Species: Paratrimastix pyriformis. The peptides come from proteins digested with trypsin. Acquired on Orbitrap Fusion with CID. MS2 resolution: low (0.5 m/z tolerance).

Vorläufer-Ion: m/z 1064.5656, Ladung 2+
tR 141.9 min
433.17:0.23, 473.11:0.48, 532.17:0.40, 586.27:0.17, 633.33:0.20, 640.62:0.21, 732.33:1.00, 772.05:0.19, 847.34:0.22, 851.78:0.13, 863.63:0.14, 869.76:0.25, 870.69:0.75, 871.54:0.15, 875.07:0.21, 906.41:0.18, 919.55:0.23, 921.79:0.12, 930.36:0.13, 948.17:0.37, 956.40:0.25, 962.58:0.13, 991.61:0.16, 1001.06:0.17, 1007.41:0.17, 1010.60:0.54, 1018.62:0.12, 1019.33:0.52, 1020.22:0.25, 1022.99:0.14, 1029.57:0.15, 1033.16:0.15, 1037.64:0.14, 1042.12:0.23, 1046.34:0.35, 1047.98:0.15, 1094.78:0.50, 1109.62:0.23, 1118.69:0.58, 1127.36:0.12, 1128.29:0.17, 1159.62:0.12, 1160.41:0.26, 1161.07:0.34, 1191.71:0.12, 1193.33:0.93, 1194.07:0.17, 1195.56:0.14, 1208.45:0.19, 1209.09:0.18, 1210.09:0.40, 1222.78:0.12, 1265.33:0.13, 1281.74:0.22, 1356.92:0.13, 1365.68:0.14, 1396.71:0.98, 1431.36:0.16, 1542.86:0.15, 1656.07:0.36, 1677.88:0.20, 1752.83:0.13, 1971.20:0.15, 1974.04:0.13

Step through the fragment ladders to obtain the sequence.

Precursor m/z = 1064.5656, charge = 2+, neutral mass = 2127.117 Da.

Here is the y series, read from the C-terminus and starting from water plus a proton (19.018):
y2 433.17: +414.15 = possibly G + K(+229.16) (order not shown)
y3 532.17: +99.00 = V
y4 633.33: +101.16 = T
y5 732.33: +99.00 = V
y6 847.34: +115.01 = D
y7 1010.60: +163.26 = Y
y8 1109.62: +99.02 = V
y9 1222.78: +113.16 = L/I
y11 1542.86: +320.08 = a mass that would fit C(+57.02) + C(+57.02)
y12 1656.07: +113.21 = L/I
From the final y ion to the whole peptide (MH+): 472.05 = possibly D + Q, or E + N, or G + W, or R + S, after taking off the terminal +229.16 (order not shown)

Here is the b series, read from the N-terminus and starting from a proton (1.007):
b? 473.11: +472.10 = possibly D + Q, or E + N, or G + W, or R + S, after taking off the terminal +229.16 (order not shown)
b? 586.27: +113.16 = L/I
b? 906.41: +320.14 = a mass that would fit C(+57.02) + C(+57.02)
b? 1019.33: +112.92 = L/I
b? 1118.69: +99.36 = V
b? 1281.74: +163.05 = Y
b? 1396.71: +114.97 = D
b? 1752.83: +356.12 = a gap, not read here
Between the last b ion and the whole peptide (MH+ - H2O): 357.28 = K(+229.16)

Joining the ladders at b 1752.83 and y 433.17: 56.87 = G

Result: {472.10}L{320.14}LVYDVTVGK[TMT6plex], incomplete where a mass is shown. L stands for leucine or isoleucine, which have the same mass.

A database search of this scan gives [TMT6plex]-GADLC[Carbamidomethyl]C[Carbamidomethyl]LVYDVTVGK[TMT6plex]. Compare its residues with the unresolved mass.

472.10: [TMT6plex]-GAD, 472.248 by calculation
320.14: C[Carbamidomethyl]C[Carbamidomethyl], 320.061 by calculation
Peptide mass: 2127.111 Da (calculated).

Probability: 99%
Peaks accounted for: 433.17 = y2+; 473.11 = b3+; 532.17 = y3+; 586.27 = b4+; 633.33 = y4+; 732.33 = y5+; 772.05 = y11++; 847.34 = y6+; 906.41 = b6+; 921.79 = y14++; 1010.60 = y7+; 1019.33 = b7+; 1020.22 = b7+ 13C; 1109.62 = y8+; 1118.69 = b8+; 1222.78 = y9+; 1281.74 = b9+; 1365.68 = y10-NH3+; 1396.71 = b10+; 1542.86 = y11+; 1656.07 = y12+; 1677.88 = b13-H2O+; 1752.83 = b14+